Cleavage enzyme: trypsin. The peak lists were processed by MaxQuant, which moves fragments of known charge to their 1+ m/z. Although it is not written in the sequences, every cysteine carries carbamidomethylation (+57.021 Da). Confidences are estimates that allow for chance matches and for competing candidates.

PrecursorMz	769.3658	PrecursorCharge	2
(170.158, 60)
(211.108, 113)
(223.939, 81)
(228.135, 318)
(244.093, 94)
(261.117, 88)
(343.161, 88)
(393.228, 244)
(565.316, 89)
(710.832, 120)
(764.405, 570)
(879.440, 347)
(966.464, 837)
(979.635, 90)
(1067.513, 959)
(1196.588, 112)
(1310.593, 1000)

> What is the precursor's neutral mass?
Neutral mass = 2 × (m/z − 1.00728) = 1536.717 Da.

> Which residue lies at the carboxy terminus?
Arginine, symbol R.

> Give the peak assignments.
b2-NH3 at 211.108, b2 at 228.135, internal-QD at 244.093, b3 at 343.161, y3 at 393.228, y5 at 565.316, y13-H2O^2+ at 710.832, y7 at 764.405, y8 at 879.440, y9 at 966.464, y10 at 1067.513, y12 at 1310.593

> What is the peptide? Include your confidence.
VQDQTSDAQTAAFR
Estimated confidence: confident

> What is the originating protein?
15-cis-phytoene synthase (LOC113493337, A0A7E5VFJ8, Trichoplusia ni), residues 77 to 90 (shared; other genes: 1).